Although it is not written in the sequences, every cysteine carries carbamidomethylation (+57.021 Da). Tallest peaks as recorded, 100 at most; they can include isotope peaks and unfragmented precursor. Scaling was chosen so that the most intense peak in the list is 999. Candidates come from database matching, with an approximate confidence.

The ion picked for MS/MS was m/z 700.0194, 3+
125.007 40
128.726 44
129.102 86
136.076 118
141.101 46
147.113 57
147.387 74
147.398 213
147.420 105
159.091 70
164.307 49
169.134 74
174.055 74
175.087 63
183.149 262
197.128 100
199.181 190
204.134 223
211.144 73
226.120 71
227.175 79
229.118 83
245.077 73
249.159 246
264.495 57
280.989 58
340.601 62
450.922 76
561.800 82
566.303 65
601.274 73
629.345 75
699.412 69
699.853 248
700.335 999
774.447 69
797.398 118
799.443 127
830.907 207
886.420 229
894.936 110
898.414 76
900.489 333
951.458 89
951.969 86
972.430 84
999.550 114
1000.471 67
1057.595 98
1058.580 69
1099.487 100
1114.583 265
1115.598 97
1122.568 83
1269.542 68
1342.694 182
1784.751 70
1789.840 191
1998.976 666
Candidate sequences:
1) VPIEW[+15.9949]DEVDVTAVRGPDGK [moderate, 70%]
Ion assignments: 1998.98 [y18], 900.49 [y9], 1114.58 [y11], 183.15 [int. PI-CO], 204.13 [y2], 1342.69 [y13], 799.44 [y8], 999.55 [y10], 1099.49 [b9], 197.13 [b2], 951.46 [y17^2+], 129.10 [y1-H2O], 229.12 [int. EV], 169.13 [a2], 245.08 [int. DE], 211.14 [int. PI], 159.09 [imm. W], 147.11 [y1]

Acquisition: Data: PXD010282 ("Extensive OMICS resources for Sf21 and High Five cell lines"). The study covers Spodoptera frugiperda and Trichoplusia ni. Sample details: strain: High Five; material: cells; extract: tryptic peptides, high pH reversed-phase prefractionated; method: MaxQuant Andromeda peak list, HCD FTMS. Digestion: trypsin. Peaks come from MaxQuant's processed lists, in which most multiply charged fragments are given as 1+.